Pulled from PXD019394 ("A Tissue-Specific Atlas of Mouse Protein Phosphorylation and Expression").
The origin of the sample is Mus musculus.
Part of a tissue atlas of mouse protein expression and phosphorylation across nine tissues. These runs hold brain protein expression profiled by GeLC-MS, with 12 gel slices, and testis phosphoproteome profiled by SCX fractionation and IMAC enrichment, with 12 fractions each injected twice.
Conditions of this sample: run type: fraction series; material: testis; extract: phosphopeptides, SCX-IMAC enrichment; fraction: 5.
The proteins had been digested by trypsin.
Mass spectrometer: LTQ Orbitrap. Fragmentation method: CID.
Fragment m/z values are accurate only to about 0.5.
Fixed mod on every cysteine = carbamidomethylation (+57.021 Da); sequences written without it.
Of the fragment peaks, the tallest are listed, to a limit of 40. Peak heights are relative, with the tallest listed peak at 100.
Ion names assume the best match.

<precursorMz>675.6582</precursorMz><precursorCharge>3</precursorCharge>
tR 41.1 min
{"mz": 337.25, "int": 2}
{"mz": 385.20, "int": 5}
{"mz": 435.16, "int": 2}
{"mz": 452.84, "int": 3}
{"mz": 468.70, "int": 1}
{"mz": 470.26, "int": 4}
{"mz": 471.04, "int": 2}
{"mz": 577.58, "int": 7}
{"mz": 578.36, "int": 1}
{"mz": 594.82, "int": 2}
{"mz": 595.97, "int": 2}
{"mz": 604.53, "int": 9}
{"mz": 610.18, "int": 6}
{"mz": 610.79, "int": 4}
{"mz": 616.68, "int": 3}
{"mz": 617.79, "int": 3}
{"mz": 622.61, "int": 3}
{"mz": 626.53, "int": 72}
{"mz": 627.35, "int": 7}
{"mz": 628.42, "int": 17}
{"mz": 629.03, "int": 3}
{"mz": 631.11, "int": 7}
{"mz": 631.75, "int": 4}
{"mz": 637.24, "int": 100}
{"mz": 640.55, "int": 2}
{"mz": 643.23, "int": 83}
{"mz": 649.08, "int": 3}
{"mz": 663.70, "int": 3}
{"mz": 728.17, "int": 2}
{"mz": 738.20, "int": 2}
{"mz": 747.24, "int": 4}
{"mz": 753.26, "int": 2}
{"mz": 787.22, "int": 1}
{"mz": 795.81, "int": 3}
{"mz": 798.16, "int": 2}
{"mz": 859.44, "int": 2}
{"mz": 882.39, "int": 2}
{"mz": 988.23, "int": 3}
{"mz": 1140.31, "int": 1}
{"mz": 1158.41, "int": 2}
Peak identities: y6²⁺ at 385.20, y10²⁺ at 640.55, b3 +[Gln->pyro-Glu]-QRS[Phospho] at 435.16, b7 at 859.44, y8-H3PO4²⁺ at 470.26, b3-H3PO4 at 337.25, b10-H3PO4 at 1158.41, b11-H3PO4²⁺ at 628.42, p-H3PO4³⁺ at 643.23
Candidate: [Gln->pyro-Glu]-QRS[Phospho]PTILETS[Phospho]PQQIRK
Probability: 90%
Molecular formula: C80H139N25O32P2
Calculated monoisotopic mass: 2023.9493 Da
Mass error: +1.7 ppm
Backbone bonds with an ion: 4 of 15
Protein match: Androglobin (Adgb, G3UZ78)
Residues: 1507-1522
Taxon: Mus musculus
Residues whose order the peaks leave open: Q1-S3, P4-I6, E8-S10, P11-K16